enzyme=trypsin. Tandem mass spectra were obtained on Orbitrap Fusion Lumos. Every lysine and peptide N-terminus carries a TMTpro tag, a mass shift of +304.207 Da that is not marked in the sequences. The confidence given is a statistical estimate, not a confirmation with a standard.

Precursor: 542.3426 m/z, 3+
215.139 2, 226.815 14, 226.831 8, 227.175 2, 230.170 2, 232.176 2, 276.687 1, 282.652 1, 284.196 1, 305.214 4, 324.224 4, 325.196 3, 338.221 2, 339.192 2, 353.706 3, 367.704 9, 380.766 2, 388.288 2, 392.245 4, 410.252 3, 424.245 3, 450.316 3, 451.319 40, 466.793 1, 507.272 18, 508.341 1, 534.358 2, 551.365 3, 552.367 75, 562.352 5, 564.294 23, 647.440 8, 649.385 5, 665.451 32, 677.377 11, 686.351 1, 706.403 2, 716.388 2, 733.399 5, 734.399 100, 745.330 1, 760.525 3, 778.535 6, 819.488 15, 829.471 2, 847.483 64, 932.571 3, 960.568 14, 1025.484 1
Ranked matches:
1. SN(deam)GIGLLLTK, probability 0.99
Modifications: deamidation on N2 | Calculated monoisotopic mass: 1624.0057 Da | Mass error: +0.2 ppm | Bonds covered: 9 of 9 | Species: Bdellovibrio bacteriovorus | Measured neutral mass: 1624.006 Da
Peak identities:
ion	m/z
internal LT	215.14
internal LL	227.18
y2 2+	276.69
internal IGL	284.20
whole tag	305.21
y3-H2O 2+	324.22
y4-H2O 2+	380.77
b1	392.25
y1	451.32
b2	507.27
y2-H2O	534.36
y8-NH3 2+	551.37
y2	552.37
b3	564.29
y3-H2O	647.44
a4	649.39
y3	665.45
b4	677.38
a5	706.40
b5-H2O	716.39
b5	734.40
y4-H2O	760.53
y4	778.54
a6	819.49
b6-H2O	829.47
b6	847.48
a7	932.57
b7	960.57